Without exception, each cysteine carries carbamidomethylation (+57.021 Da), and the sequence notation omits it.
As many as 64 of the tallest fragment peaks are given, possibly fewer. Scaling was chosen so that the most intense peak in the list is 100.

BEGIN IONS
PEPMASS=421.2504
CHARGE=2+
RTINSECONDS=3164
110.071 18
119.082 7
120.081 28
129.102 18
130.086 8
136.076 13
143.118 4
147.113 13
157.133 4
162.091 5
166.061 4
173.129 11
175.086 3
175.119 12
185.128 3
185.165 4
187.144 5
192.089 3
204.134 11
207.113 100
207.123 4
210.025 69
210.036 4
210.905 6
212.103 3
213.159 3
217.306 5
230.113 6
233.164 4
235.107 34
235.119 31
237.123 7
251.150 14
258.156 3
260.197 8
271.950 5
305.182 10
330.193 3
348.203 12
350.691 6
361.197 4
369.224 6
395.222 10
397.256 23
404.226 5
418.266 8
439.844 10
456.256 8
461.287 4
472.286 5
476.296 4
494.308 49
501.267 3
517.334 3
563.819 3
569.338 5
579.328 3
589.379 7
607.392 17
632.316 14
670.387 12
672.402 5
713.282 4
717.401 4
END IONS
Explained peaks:
mz,ion
110.071,Imm-H
120.081,Imm-F
129.102,y1-H2O
130.086,y1-NH3
147.113,y1
207.113,a2
207.123,PH-CO internal
235.107,b2
235.119,PH internal
251.150,HL internal
260.197,y2
348.203,LPH internal
369.224,y6-NH3++
397.256,y3
461.287,LPHL internal
476.296,y4-H2O
494.308,y4
607.392,y5
ID: SFLPHLK 99%
PTMs: none; Elemental formula: C41H64N10O9; Precursor mass error: +0.6 ppm; Matched intensity: 54%; Bonds covered: 5 of 6; Protein: Predicted hydrolase (HAD superfamily) (A0A0F7SRZ9); Position in protein: 39-45; Taxon: Phaffia rhodozyma; Observed mass: 840.486 Da

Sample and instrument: The sample was sourced from Phaffia rhodozyma. Sample details: strain: CBS 6938; genotype: wild type; material: cells; time: 12 h culture; extract: K-ε-GG ubiquitin remnant peptide enrichment. Enzyme used for proteolysis: trypsin. Instrument: Q Exactive HF-X, HCD.